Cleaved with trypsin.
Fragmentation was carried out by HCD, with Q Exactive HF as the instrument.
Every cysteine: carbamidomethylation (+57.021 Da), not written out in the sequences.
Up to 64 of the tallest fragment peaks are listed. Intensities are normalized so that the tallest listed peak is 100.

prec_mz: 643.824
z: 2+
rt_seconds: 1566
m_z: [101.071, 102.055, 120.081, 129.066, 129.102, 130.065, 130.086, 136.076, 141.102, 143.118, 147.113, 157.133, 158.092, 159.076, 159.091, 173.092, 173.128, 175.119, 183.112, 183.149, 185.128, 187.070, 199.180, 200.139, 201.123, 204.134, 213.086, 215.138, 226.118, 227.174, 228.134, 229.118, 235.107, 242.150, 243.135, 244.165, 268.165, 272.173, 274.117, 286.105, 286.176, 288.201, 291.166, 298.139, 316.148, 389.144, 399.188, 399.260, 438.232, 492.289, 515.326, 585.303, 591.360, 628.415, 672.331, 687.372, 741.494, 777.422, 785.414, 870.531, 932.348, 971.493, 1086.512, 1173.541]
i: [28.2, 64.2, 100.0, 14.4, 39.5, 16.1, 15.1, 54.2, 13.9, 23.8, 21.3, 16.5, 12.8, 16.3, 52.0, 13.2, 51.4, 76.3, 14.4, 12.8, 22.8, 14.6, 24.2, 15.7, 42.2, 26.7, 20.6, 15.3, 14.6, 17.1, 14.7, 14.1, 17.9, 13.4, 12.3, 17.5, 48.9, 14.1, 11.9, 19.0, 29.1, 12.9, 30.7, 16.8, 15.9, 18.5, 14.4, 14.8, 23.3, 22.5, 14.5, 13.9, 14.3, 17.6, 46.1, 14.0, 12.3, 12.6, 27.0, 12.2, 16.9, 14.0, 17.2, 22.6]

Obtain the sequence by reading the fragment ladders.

Precursor m/z = 643.824, charge = 2+, neutral mass = 1285.633 Da.

The y series goes from the C-terminus, and its starting value is water plus a proton (19.018):
y1 147.113: +128.095 = K
y2 204.134: +57.021 = G
y3 291.166: +87.032 = S
y4 438.232: +147.066 = F
y5 585.303: +147.071 = F
y6 672.331: +87.028 = S
y7 785.414: +113.083 = L/I
y8 971.493: +186.079 = W
y9 1086.512: +115.019 = D
y10 1173.541: +87.029 = S
Subtract the last y ion from the whole peptide (MH+): 113.10 = L/I

In the b series, reading runs from the N-terminus and begins at a proton (1.007):
b2 201.123: +200.116 = a gap that fits L/I + S, or T + V (order open)
b3 316.148: +115.025 = D

Assigned peptide ISDWISFFSGK, theoretical mass 1285.634 Da. The ladders do not distinguish L from I.

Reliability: 0.99
Identified fragments: 120.081 (Imm-F) | 129.102 (y1-H2O) | 130.086 (y1-NH3) | 147.113 (y1) | 159.091 (Imm-W) | 173.128 (a2) | 183.112 (b2-H2O) | 201.123 (b2) | 204.134 (y2) | 291.166 (y3) | 298.139 (b3-H2O) | 316.148 (b3) | 389.144 (internal SDW) | 438.232 (y4) | 585.303 (y5) | 672.331 (y6) | 785.414 (y7) | 971.493 (y8) | 1086.512 (y9) | 1173.541 (y10)